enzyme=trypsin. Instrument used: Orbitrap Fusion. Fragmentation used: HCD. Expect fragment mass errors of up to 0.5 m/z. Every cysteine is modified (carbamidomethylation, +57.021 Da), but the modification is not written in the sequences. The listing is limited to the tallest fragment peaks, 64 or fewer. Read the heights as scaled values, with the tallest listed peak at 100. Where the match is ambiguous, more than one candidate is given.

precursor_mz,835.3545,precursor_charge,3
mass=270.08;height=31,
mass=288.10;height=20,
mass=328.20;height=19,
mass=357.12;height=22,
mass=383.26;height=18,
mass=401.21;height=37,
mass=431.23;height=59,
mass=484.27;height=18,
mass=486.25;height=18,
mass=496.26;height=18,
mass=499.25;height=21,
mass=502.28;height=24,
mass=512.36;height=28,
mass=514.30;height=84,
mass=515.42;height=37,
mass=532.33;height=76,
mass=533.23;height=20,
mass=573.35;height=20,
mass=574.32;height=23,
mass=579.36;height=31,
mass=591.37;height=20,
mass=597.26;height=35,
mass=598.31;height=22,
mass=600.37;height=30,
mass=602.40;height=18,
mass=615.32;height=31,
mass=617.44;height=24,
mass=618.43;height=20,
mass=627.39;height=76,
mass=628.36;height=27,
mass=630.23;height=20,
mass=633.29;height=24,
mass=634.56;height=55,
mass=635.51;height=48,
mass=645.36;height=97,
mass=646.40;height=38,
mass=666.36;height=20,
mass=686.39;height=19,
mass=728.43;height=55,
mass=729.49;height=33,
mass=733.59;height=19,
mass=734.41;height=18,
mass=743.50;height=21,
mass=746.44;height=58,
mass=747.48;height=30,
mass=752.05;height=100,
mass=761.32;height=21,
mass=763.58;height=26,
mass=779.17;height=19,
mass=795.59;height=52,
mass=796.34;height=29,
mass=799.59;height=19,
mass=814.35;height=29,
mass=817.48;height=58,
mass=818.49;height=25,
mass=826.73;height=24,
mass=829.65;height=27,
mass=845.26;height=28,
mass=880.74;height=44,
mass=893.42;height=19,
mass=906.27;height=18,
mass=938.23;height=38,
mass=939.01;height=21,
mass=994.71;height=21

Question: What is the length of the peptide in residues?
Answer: It has 25 residues.

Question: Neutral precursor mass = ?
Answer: Multiplying (m/z − 1.00728) by 3 gives a neutral mass of 2503.042 Da.

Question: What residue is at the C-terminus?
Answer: Lysine, symbol K.

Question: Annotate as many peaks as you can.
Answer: 579.36 -> y5, 383.26 -> y7(2+) +AD, 893.42 -> y9 +GA, 795.59 -> y16(2+), 845.26 -> y17(2+) +V, 880.74 -> y18(2+) +A, 938.23 -> y19(2+) +D, 994.71 -> y20(2+) +I, 270.08 -> b3 +GPD, 357.12 -> b4 +S, 630.23 -> b6 +CI, 906.27 -> b19(2+), 499.25 -> b5-H2O, 829.65 -> precursor-H2O(3+)

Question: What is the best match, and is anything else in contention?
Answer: GPDSCIDAVGCEAAAHGAADAVM[+15.9949]DK
Probability correct: 99%

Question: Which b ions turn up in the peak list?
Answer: b3, b4, b6 and b19.